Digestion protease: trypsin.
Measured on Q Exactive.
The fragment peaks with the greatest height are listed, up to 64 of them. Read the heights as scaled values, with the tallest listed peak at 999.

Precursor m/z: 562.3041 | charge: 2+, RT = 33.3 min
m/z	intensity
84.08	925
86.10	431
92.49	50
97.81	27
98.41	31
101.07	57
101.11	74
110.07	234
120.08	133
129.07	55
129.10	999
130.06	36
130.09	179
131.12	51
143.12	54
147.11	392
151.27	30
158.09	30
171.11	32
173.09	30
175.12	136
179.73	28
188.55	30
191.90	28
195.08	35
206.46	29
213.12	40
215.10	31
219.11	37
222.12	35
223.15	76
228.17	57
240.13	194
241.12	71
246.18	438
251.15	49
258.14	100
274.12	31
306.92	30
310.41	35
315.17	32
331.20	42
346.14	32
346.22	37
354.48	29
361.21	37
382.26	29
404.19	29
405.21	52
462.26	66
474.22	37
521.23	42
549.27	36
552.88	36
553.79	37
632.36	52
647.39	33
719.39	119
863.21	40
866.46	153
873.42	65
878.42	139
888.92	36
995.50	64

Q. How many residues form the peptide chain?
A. 10 residues long.

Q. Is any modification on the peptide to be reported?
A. The answer is no.

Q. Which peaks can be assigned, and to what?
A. 84.08 imm K-NH3, 86.10 imm L/I, 101.11 a1, 120.08 imm F, 129.10 y1-H2O, 130.09 y1-NH3, 143.12 internal GL-CO, 147.11 y1, 171.11 internal GL, 215.10 internal DV, 228.17 y2-H2O, 240.13 b2-H2O, 241.12 b2-NH3, 246.18 y2, 258.14 b2, 361.21 y3, 405.21 b3, 462.26 y4, 549.27 b5, 553.79 p-NH3^2, 632.36 y6, 719.39 y7, 866.46 y8, 878.42 b8, 995.50 y9

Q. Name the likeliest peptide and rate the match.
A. KEFSGLTDVK
Estimated confidence: 99%
Close rivals: nothing close